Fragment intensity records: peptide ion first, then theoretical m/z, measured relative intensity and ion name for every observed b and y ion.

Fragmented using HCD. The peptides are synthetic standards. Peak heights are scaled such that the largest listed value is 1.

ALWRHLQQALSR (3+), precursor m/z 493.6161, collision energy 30
952.532=0.027 <y8>
905.510=0.035 <b7>
815.473=0.051 <y7>
777.452=0.104 <b6>
704.402=0.129 <y11^2>
702.389=0.211 <y6>
664.368=0.299 <b5>
647.860=1.000 <y10^2>
609.349=0.061 <b10^2>
574.331=0.372 <y5>
554.820=0.171 <y9^2>
552.807=0.074 <b9^2>
527.309=0.066 <b4>
517.288=0.119 <b8^2>
476.770=0.041 <y8^2>
453.259=0.191 <b7^2>
446.272=0.229 <y4>
408.240=0.019 <y7^2>
389.230=0.074 <b6^2>
375.235=0.223 <y3>
371.208=0.005 <b3>
351.698=0.009 <y6^2>
332.688=0.096 <b5^2>
262.151=0.070 <y2>
185.128=0.074 <b2>
175.119=0.090 <y1>

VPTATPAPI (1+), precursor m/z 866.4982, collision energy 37
767.430=0.006 <y8>
638.351=0.019 <b7>
567.314=0.012 <b6>
498.292=0.020 <y5>
470.261=0.078 <b5>
397.245=0.060 <y4>
369.213=0.120 <b4>
300.192=0.062 <y3>
298.176=0.081 <b3>
229.155=1.000 <y2>
197.128=0.094 <b2>
132.102=0.003 <y1>

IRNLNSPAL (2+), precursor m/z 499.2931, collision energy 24
884.495=0.024 <y8>
866.484=0.558 <b8>
795.447=0.005 <b7>
728.394=0.025 <y7>
698.394=1.000 <b6>
614.351=0.004 <y6>
611.362=0.288 <b5>
501.267=0.018 <y5>
497.319=0.067 <b4>
442.751=0.003 <y8^2>
433.746=0.333 <b8^2>
398.227=0.251 <b7^2>
387.224=0.183 <y4>
384.235=0.089 <b3>
349.701=0.114 <b6^2>
306.185=0.007 <b5^2>
300.192=0.628 <y3>
270.192=0.039 <b2>
203.139=0.022 <y2>
132.102=0.211 <y1>

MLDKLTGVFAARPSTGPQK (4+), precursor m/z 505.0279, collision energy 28
858.475=0.134 <b8>
823.440=0.018 <b16^2>
765.425=0.168 <y15^2>
759.407=0.180 <b7>
714.378=0.041 <y7>
708.883=0.267 <y14^2>
702.385=0.028 <b6>
658.359=0.220 <y13^2>
629.849=0.051 <y12^2>
629.355=0.593 <y18^3>
624.333=0.018 <b18^3>
601.338=0.028 <b5>
591.660=0.360 <y17^3>
580.315=1.000 <y11^2>
553.318=0.136 <y16^3>
530.293=0.020 <y5>
530.289=0.020 <b15^3>
506.780=0.582 <y10^2>
503.276=0.021 <b9^2>
488.254=0.014 <b4>
471.262=0.268 <y9^2>
439.242=0.013 <y13^3>
435.743=0.014 <y8^2>
429.741=0.024 <b8^2>
429.246=0.012 <y4>
420.235=0.016 <y12^3>
387.212=0.196 <y11^3>
380.207=0.026 <b7^2>
372.224=0.013 <y3>
360.159=0.011 <b3>
245.132=0.095 <b2>
147.113=0.074 <y1>

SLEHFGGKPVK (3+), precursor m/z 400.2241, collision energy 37
869.499=0.029 <y8>
732.440=0.471 <y7>
728.336=0.015 <b7>
614.293=0.033 <b5>
585.372=0.429 <y6>
528.350=0.052 <y5>
471.329=0.038 <y4>
467.225=0.041 <b4>
435.253=0.194 <y8^2>
343.234=1.000 <y3>
246.181=0.223 <y2>
201.123=0.151 <b2>
172.121=0.043 <y3^2>
147.113=0.630 <y1>

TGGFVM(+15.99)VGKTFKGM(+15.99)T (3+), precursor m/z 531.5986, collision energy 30
1230.622=0.008 <y11>
1131.554=0.066 <y10>
984.518=0.150 <y9>
893.455=0.016 <b9>
885.450=0.264 <y8>
828.428=0.051 <y7>
746.370=1.000 <y14^2>
737.365=0.075 <b14^2>
717.860=0.911 <y13^2>
708.339=0.009 <b7>
700.333=0.181 <y6>
689.349=0.276 <y12^2>
663.847=0.036 <b13^2>
635.337=0.026 <b12^2>
615.815=0.681 <y11^2>
609.270=0.022 <b6>
599.286=0.093 <y5>
566.280=0.407 <y10^2>
492.763=0.070 <y9^2>
462.235=0.032 <b5>
452.217=0.122 <y4>
447.231=0.006 <b9^2>
443.229=0.059 <y8^2>
414.718=0.018 <y7^2>
363.166=0.063 <b4>
350.670=0.006 <y6^2>
324.122=0.079 <y3>
267.101=0.057 <y2>
216.098=0.331 <b3>
159.076=0.917 <b2>
120.066=0.089 <y1>

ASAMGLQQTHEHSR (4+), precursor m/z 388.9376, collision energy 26
1022.476=0.017 <y8>
894.418=0.083 <y7>
766.359=0.158 <y6>
665.311=0.184 <y5>
662.315=0.277 <y11^2>
596.794=1.000 <y10^2>
568.284=0.141 <y9^2>
528.253=0.201 <y4>
513.245=0.022 <b10^2>
511.742=0.162 <y8^2>
447.712=0.100 <y7^2>
441.879=0.062 <y11^3>
418.175=0.081 <b5>
399.210=0.191 <y3>
383.683=0.173 <y6^2>
379.192=0.012 <y9^3>
333.159=0.119 <y5^2>
262.151=0.096 <y2>
230.114=0.017 <b3>
175.119=0.077 <y1>
159.076=0.205 <b2>

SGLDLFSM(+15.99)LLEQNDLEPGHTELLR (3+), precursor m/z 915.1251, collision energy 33
1650.808=0.077 <y14>
1521.766=0.053 <y13>
1393.707=0.095 <y12>
1279.664=0.080 <y11>
1164.637=0.111 <y10>
1129.560=0.063 <y19^2>
1056.026=0.059 <y18^2>
1051.553=0.146 <y9>
980.476=0.047 <b9>
938.992=0.055 <y16^2>
922.510=1.000 <y8>
882.450=0.089 <y15^2>
867.392=0.032 <b8>
825.908=0.038 <y14^2>
825.458=0.033 <y7>
768.436=0.054 <y6>
697.357=0.040 <y12^2>
633.324=0.037 <b6>
631.377=0.113 <y5>
530.330=0.045 <y4>
486.256=0.109 <b5>
461.759=0.234 <y8^2>
413.233=0.022 <y7^2>
401.287=0.050 <y3>
384.722=0.037 <y6^2>
373.172=0.380 <b4>
288.203=0.041 <y2>
258.145=0.110 <b3>
175.119=0.116 <y1>
145.061=0.028 <b2>

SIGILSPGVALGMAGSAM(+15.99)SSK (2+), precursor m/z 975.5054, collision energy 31
1579.782=0.073 <y17>
1466.698=0.368 <y16>
1379.666=1.000 <y15>
1282.613=0.117 <y14>
1225.592=0.101 <y13>
1126.523=0.484 <y12>
1055.486=0.274 <y11>
942.402=0.564 <y10>
885.380=0.118 <y9>
754.340=0.310 <y8>
733.853=0.114 <y16^2>
690.336=0.528 <y15^2>
683.303=0.229 <y7>
626.281=0.044 <y6>
571.345=0.102 <b6>
539.249=0.090 <y5>
484.313=0.119 <b5>
468.212=0.080 <y4>
371.229=0.567 <b4>
321.177=0.028 <y3>
258.145=0.717 <b3>
234.145=0.034 <y2>
201.123=0.301 <b2>
147.113=0.035 <y1>

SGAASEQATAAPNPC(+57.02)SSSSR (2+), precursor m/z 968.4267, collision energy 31
1649.718=0.032 <y16>
1562.686=0.028 <y15>
1433.644=0.111 <y14>
1305.585=0.212 <y13>
1234.548=0.323 <y12>
1133.500=0.254 <y11>
1062.463=0.471 <y10>
991.426=1.000 <y9>
945.427=0.089 <b11>
894.373=0.032 <y8>
874.390=0.057 <b10>
803.353=0.040 <b9>
780.331=0.274 <y7>
702.305=0.092 <b8>
683.278=0.016 <y6>
631.268=0.070 <b7>
523.247=0.050 <y5>
503.210=0.049 <b6>
436.215=0.040 <y4>
374.167=0.036 <b5>
349.183=0.026 <y3>
287.135=0.070 <b4>
262.151=0.020 <y2>
216.098=0.105 <b3>
175.119=0.028 <y1>
145.061=0.022 <b2>

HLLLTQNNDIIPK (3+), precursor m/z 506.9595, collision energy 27
1162.621=0.132 <b10>
1049.537=0.167 <b9>
941.505=0.047 <y8>
820.468=0.046 <b7>
813.446=0.312 <y7>
706.425=0.127 <b6>
699.404=0.161 <y6>
585.361=0.124 <y5>
581.814=0.010 <b10^2>
578.366=0.164 <b5>
525.272=0.101 <b9^2>
477.318=0.473 <b4>
471.256=0.022 <y8^2>
470.334=0.083 <y4>
467.759=0.026 <b8^2>
410.737=0.012 <b7^2>
407.227=0.014 <y7^2>
364.234=0.265 <b3>
357.250=0.125 <y3>
353.716=0.008 <b6^2>
289.687=0.047 <b5^2>
251.150=0.182 <b2>
244.166=1.000 <y2>
147.113=0.100 <y1>

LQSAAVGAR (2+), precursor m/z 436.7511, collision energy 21
631.352=1.000 <y7>
544.320=0.097 <y6>
473.283=0.094 <y5>
402.246=0.066 <y4>
380.209=0.090 <y8^2>
329.182=0.087 <b3>
303.178=0.099 <y3>
242.150=0.488 <b2>

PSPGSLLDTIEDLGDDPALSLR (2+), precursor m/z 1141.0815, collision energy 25
1629.797=0.123 <y15>
1625.754=0.218 <b16>
1514.770=0.156 <y14>
1510.727=0.068 <b15>
1413.722=0.072 <y13>
1338.679=0.059 <b13>
1300.638=0.216 <y12>
1225.595=0.166 <b12>
1171.595=0.122 <y11>
1110.568=0.075 <b11>
1056.568=0.245 <y10>
981.525=0.134 <b10>
943.484=0.257 <y9>
886.463=0.055 <y8>
868.441=0.058 <b9>
771.436=0.266 <y7>
767.393=0.179 <b8>
656.409=1.000 <y6>
652.366=0.103 <b7>
539.282=0.050 <b6>
488.319=0.030 <y4>
375.235=0.105 <y3>
288.203=0.032 <y2>
185.092=0.022 <b2>
175.119=0.088 <y1>

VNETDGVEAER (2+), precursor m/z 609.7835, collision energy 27
1119.491=0.245 <y10>
1005.448=0.937 <y9>
876.406=1.000 <y8>
775.358=0.791 <y7>
715.326=0.011 <b7>
660.331=0.591 <y6>
616.257=0.022 <b6>
603.310=0.116 <y5>
560.249=0.132 <y10^2>
559.236=0.036 <b5>
504.241=0.428 <y4>
503.228=0.035 <y9^2>
444.209=0.069 <b4>
438.707=0.025 <y8^2>
375.199=0.186 <y3>
343.161=0.276 <b3>
304.162=0.067 <y2>
214.119=0.628 <b2>
175.119=0.087 <y1>